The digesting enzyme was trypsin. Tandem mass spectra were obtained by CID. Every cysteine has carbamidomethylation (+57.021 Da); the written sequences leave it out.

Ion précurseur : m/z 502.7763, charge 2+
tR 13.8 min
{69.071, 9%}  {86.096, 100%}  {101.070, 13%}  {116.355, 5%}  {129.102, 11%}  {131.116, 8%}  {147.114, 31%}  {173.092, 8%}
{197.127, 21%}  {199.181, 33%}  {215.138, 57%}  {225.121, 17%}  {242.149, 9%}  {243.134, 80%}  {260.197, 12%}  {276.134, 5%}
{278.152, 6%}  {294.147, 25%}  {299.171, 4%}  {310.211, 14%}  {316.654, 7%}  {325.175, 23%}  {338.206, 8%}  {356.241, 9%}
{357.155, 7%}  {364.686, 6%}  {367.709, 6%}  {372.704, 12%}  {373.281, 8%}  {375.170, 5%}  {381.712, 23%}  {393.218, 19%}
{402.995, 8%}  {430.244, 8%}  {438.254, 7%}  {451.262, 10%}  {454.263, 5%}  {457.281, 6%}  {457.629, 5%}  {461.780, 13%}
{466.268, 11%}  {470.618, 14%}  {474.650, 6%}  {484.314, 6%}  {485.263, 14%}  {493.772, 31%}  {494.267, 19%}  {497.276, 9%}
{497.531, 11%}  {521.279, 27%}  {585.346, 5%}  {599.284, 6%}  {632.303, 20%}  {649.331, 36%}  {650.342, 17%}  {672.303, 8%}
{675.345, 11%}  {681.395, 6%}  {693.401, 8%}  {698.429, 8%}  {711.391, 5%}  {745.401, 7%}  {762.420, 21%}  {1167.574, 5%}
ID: ELLQQVM(ox)K
P(correct): 99%
Mods: oxidation on M7; Formula: C43H77N11O14S; Calculated monoisotopic mass: 1003.5372 Da; Share of listed intensity explained: 64%; Bond coverage: 7 of 7; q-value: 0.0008
Marked peaks:
  86.096 L/I immonium
  243.134 b2+
  215.138 a2+
  649.331 y5+
  493.772 precursor-H2O++
  147.114 y1+
  521.279 y4+
  294.147 y2+
  381.712 y6++
  325.175 y5++
  762.420 y6+
  632.303 y5-NH3+
  393.218 y3+
  494.267 precursor-NH3++
  225.121 b2-H2O+
  101.070 Q immonium
  129.102 y1-H2O+
  466.268 b4-H2O+
  242.149 int(LQ)
  693.401 b6-H2O+
  338.206 b3-H2O+
  745.401 y6-NH3+
  316.654 y5-NH3++
  438.254 y7++
  457.281 y4-CH4SO+
  711.391 b6+
  375.170 int(QVM(ox))